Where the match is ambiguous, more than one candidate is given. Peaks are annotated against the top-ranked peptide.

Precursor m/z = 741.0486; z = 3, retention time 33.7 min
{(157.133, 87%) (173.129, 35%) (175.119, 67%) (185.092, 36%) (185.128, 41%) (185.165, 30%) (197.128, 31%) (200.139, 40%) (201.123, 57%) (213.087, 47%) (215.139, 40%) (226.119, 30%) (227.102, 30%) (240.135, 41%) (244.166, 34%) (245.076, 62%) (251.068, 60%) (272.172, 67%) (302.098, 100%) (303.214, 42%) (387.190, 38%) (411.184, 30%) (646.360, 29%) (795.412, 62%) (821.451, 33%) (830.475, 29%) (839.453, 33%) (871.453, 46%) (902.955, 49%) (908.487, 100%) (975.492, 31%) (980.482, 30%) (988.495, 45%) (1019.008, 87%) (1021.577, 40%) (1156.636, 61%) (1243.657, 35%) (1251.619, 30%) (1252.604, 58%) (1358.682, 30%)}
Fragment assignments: 175.119: y1+ | 303.214: y2+ | 821.451: y6+ | 908.487: y7+ | 1021.577: y8+ | 975.492: y17++ | 1019.008: y18++ | 185.128: b2+ | 387.190: b4+ | 200.139: y3-NH3++ | 157.133: a2+ | 244.166: a3+ | 302.098: internal DAD
Candidates:
#1 AISDADLDKDGVISFEELKR (prob. 90%)
Formula: C96H157N25O35; Calculated monoisotopic mass: 2220.1274 Da; Mass error: -1.5 ppm; Explained intensity: 40%; Precursor neutral mass: 2220.124 Da

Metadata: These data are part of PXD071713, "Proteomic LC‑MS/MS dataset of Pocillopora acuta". This one is from Pocillopora acuta. The study asks which coral proteins change at the onset of metamorphosis, from swimming planula to the metamorphosis-committed settler (stage 4). Pools of larvae from distinct brooding Pocillopora acuta parent colonies were sampled at both stages to consider maternal carry-over effects. Experimental condition: material: whole larvae (pool of 10); time: planula larva. The proteins were cleaved with trypsin. Spectra were acquired by HCD fragmentation; the instrument was Q Exactive HF.